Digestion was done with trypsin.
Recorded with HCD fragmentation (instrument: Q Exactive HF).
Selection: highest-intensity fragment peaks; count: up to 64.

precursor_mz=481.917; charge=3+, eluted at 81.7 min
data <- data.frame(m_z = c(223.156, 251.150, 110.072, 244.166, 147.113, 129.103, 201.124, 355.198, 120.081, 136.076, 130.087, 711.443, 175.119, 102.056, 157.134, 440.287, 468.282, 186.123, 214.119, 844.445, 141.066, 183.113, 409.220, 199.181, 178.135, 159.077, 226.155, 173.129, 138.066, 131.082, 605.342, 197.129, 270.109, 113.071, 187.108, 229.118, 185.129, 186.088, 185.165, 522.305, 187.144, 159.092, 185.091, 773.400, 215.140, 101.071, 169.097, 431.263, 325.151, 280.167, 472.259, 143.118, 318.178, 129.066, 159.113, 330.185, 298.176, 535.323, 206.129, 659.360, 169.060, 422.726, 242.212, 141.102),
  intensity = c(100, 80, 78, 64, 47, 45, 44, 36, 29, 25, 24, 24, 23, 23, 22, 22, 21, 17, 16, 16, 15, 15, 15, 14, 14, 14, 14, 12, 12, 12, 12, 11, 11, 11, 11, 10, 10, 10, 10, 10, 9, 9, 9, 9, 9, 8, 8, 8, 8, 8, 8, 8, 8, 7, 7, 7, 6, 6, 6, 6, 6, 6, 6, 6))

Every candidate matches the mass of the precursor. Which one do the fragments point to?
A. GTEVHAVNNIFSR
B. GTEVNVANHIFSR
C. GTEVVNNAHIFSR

Answer: B (GTEVNVANHIFSR).

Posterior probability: 0.99
What each peak is:
175.119: y1
409.220: y3
522.305: y4
659.360: y5
330.185: y5++
773.400: y6
844.445: y7
422.726: y7++
472.259: y8++
159.077: b2
141.066: b2-H2O
270.109: b3-H2O
131.082: a2
102.056: E immonium
110.072: H immonium
120.081: F immonium